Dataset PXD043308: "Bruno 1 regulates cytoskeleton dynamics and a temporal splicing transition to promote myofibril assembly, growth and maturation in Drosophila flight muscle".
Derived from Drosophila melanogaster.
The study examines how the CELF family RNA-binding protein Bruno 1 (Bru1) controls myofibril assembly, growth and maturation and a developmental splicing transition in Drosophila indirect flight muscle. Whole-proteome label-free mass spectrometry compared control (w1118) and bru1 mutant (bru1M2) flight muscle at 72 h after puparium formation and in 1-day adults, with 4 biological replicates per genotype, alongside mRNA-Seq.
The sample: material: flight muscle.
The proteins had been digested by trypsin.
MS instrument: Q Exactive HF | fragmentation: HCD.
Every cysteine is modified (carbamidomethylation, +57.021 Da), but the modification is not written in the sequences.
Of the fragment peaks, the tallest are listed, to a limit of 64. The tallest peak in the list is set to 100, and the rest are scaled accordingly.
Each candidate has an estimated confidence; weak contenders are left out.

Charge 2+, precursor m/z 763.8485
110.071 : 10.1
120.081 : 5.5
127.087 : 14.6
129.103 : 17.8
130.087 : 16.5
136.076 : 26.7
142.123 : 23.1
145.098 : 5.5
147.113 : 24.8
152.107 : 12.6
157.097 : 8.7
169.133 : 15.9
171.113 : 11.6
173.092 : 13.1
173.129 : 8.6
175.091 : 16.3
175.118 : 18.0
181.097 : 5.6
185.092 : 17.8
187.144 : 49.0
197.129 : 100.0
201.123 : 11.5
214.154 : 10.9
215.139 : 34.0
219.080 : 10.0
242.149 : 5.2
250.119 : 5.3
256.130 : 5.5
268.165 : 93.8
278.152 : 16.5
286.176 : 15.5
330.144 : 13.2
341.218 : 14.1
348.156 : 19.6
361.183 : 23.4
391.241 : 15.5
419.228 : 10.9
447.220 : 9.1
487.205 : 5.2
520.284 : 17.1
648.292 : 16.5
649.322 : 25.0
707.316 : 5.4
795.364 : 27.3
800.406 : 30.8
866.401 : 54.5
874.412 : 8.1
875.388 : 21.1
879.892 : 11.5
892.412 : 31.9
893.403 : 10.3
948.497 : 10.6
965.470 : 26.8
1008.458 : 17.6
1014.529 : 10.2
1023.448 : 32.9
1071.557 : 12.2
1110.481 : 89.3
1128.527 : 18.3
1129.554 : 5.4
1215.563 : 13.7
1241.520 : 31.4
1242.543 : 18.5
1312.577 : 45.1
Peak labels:
* 129.10 = y(1)-H2O
* 130.09 = y(1)-NH3
* 145.10 = int. TA-CO
* 147.11 = y(1)
* 173.09 = int. TA
* 187.14 = a(2)
* 197.13 = b(2)-H2O
* 215.14 = b(2)
* 219.08 = int. MS
* 268.17 = b(3)-H2O
* 278.15 = y(2)
* 286.18 = b(3)
* 391.24 = y(3)
* 487.21 = int. DEEL
* 520.28 = y(4)
* 649.32 = y(5)
* 875.39 = y(7)-NH3
* 892.41 = y(7)
* 1023.45 = y(8)
* 1110.48 = y(9)
* 1241.52 = y(10)
ID: LTAMSMQDEELMK
Confidence: 99%
Other possibilities: -
Modifications: none
Chemical formula: C62H107N15O23S3
Theoretical neutral mass: 1525.6826 Da
Explained intensity: 50%
Bonds covered: 10 of 12
From protein: Mitochondrial import inner membrane translocase subunit Tim10 (Tim10, Q9W2D6)
Protein positions: 76-88
Observed mass: 1525.682 Da
Order taken from the database: L1-T2, Q7-D8
Looks chimeric with: ITPSYVAFTADGER (2+), giving y(1) 175.12, y(3) 361.18, y(6) 648.29, y(7) 795.36, y(8) 866.40, y(9) 965.47, y(10) 1128.53, y(11) 1215.56